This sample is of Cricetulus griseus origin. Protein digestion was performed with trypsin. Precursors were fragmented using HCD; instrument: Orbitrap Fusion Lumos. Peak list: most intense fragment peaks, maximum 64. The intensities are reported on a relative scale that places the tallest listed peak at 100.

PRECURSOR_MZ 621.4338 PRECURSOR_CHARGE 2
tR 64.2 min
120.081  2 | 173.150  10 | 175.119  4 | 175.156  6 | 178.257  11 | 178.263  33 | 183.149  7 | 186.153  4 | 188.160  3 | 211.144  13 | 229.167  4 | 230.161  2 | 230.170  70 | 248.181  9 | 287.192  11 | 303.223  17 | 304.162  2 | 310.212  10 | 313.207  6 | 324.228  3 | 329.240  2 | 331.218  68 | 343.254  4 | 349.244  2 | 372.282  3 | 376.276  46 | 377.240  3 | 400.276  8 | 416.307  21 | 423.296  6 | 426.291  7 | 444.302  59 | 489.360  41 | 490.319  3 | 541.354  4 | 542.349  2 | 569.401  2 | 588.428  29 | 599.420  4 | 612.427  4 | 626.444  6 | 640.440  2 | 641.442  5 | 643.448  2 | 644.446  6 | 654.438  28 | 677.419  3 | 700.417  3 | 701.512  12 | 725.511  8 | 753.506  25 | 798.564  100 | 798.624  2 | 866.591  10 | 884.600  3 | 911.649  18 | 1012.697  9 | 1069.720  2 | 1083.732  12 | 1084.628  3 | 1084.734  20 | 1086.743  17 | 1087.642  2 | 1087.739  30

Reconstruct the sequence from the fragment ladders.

Taking the precursor at m/z 621.4338 with its charge of 2+, we get a neutral mass of 1240.853 Da.

y ladder, read from the C-terminal end, beginning with water plus a proton (19.018):
y1 376.276: +357.258 = K(+229.16)
y2 489.360: +113.084 = L/I
y3 588.428: +99.068 = V
y4 701.512: +113.084 = L/I
y5 798.564: +97.052 = P
y6 911.649: +113.085 = L/I
Subtracting the last y ion from MH+: 330.21 = T with the terminal +229.16

b ions, from the N-terminus, starting at a proton (1.007):
b1 331.218: +330.211 = T with the terminal +229.16
b2 444.302: +113.084 = L/I
b3 541.354: +97.052 = P
b4 654.438: +113.084 = L/I
b5 753.506: +99.068 = V
b6 866.591: +113.085 = L/I
(MH+ - H2O) less the final b ion: 357.26 = K(+229.16)

The assignment is [TMT6plex]-TLPLVLK[TMT6plex], and calculation gives its mass as 1240.852 Da. Note that the steps do not separate L from I.

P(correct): 0.99
Interpreted peaks: {"int LP-CO": 183.15, "int LP": 211.14, "whole tag": 230.17, "a1": 303.22, "int PLV": 310.21, "int LPL": 324.23, "b1": 331.22, "y1": 376.28, "a2": 416.31, "int LPLV": 423.30, "b2-H2O": 426.29, "b2": 444.30, "y2": 489.36, "b3": 541.35, "y3": 588.43, "precursor-H2O^2": 612.43, "a4": 626.44, "b4": 654.44, "y4": 701.51, "a5": 725.51, "b5": 753.51, "y5": 798.56, "b6": 866.59, "y6": 911.65}